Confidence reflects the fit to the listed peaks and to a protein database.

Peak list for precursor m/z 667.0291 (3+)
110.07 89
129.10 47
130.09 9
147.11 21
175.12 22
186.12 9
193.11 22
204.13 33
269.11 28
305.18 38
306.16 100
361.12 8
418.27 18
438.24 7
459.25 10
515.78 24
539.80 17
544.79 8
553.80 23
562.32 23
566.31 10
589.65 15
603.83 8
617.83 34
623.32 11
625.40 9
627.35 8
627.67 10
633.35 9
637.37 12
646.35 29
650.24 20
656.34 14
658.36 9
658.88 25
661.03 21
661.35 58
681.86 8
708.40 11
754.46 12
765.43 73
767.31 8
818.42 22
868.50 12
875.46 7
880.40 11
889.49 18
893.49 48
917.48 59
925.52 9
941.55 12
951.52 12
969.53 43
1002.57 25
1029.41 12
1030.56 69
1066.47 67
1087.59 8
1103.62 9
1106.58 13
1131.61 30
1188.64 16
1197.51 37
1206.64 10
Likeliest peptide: RLIIEEGGTHQGAFTRLT [high]
Modifications: none
Calculated mass: 1998.0647 Da
Error: +0.4 ppm
Precursor neutral mass: 1998.065 Da
Order taken from the database: R1-E5, F14-T18
Matched peaks:
ion	m/z
imm(H)	110.07
y7	765.43
precursor-NH3 3+	661.35
y8	893.49
b9	969.53
b11 2+	617.83
b12 2+	646.35
y9 2+	515.78
b10 2+	553.80
precursor-H2O 3+	661.03
b10	1106.58
b9-H2O	951.52
y5	637.37
b6	754.46
b8	868.50
y12 2+	623.32
y6	708.40
y3-H2O 2+	186.12
b5	625.40
b13 2+	681.86
b10-H2O 2+	544.79
y8-H2O	875.46
y8-H2O 2+	438.24
Further peaks fit a co-eluting peptide: IRNEFTGVLTGK/2 at m/z 667.88, with y1 147.11, y2 204.13, y3 305.18, y4 418.27, b7 818.42, b8 917.48, b9 1030.56, b10 1131.61, b11 1188.64

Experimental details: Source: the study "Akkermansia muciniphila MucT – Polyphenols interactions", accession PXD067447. The biological source of the sample is Akkermansia muciniphila ATCC BAA-835. Sample conditions: strain: MucT (ATCC BAA-835); material: cells; medium: basal medium; treatment: vehicle control; time: 21 h. Proteolysis: trypsin. Instrument: Orbitrap Exploris 480; fragmentation: HCD.